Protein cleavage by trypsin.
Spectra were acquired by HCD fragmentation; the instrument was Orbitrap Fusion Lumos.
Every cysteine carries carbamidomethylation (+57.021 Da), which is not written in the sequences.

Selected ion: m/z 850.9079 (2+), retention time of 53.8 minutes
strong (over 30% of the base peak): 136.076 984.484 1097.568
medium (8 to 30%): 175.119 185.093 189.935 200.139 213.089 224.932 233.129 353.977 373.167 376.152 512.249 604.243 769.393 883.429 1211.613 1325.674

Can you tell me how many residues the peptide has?
The peptide is 15 residues long.

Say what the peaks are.
immonium Y = 136.076, y1 = 175.119, a2 = 185.093, b2 = 213.089, b3 = 376.152, y4 = 512.249, b5 = 604.243, y7 = 769.393, y8 = 883.429, y9 = 984.484, y10 = 1097.568, y11 = 1211.613, y12 = 1325.674

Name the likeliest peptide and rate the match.
DPYNNITNSGISYSR (confidence 99%)

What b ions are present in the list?
b2, b3 and b5.

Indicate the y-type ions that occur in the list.
y1, y4, y7, y8, y9, y10, y11 and y12.

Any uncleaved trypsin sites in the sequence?
The peptide contains none.

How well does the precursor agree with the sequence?
Theoretical m/z 850.8974; mass error +12.4 ppm.